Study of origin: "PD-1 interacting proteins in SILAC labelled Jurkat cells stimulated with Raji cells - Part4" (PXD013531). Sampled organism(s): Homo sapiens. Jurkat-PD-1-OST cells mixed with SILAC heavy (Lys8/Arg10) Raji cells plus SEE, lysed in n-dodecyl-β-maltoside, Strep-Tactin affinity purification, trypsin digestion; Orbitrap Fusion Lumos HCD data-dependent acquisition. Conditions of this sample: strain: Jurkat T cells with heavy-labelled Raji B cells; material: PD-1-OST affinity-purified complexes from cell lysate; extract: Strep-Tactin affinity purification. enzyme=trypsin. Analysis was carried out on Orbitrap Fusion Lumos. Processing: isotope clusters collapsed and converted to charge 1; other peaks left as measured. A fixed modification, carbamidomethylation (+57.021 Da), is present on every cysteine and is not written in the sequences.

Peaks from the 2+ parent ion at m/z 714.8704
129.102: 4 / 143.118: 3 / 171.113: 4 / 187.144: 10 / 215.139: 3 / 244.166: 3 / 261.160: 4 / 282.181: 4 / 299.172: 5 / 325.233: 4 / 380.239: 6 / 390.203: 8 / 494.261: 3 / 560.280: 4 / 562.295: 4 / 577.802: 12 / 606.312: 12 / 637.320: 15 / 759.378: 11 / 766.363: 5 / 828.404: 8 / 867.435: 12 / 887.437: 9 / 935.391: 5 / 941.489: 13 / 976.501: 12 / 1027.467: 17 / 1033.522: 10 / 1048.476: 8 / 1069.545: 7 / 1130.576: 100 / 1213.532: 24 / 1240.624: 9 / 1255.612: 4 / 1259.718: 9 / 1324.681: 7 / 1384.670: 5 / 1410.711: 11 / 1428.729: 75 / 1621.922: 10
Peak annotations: [(282.181, "y2 +PR(+10.01)"), (637.320, "y5 +PEE"), (766.363, "y6 +E"), (976.501, "y8 +PL"), (1033.522, "y9 +G"), (1130.576, "y10 +P"), (171.113, "b2 +VA"), (299.172, "b3 +Q"), (1240.624, "y11-H2O"), (143.118, "a2"), (494.261, "int PGPLE")]
Assignment: VAQPGPLEPEEPR(+10.01)
P(correct): 99%
Competing matches: none found
Formula: C56[13C]6H99N13[15N]4O21; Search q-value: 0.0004